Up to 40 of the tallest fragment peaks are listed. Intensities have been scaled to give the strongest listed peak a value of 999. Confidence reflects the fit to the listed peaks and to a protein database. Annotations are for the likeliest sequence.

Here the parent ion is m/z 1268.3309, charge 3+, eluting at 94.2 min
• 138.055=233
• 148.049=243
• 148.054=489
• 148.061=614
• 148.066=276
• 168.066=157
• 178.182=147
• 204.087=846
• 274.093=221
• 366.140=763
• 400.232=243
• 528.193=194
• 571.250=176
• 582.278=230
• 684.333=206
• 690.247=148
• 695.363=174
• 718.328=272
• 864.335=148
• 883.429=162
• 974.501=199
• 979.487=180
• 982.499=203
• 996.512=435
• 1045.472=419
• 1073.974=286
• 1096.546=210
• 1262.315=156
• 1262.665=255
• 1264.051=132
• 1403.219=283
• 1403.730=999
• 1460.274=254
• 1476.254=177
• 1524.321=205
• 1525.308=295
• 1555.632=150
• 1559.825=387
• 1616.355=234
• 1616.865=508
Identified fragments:
mz,ion
1403.730,y26^2+
1460.274,y27^2+
1524.321,y28^2+
1559.825,y29^2+
1616.355,y30^2+
571.250,b6
684.333,b7
883.429,b9
996.512,b10
979.487,b10-17
1262.315,prec-17^3+
1616.865,y30^2+ 13C
ID: NNEGGVIAQLPSDVTSFNQTGLKPGEEYIVN[+0.9840]VVALK via the M+1 peak
Estimated probability: 30%
Other contenders: NNEGGVIAQLPSDVTSFN[+0.9840]QTGLKPGEEYIVNVVALK via the M+1 peak, probability 25%
Measured neutral mass: 3801.971 Da (M+1 peak)

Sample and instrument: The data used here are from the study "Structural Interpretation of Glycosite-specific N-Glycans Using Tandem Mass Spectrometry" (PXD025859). Conditions of this sample: organism: Mus musculus; material: brain; treatment: hexosaminidase. Proteolytic enzyme: trypsin. The mass spectrometer used was Orbitrap Fusion Lumos, with HCD as the fragmentation method.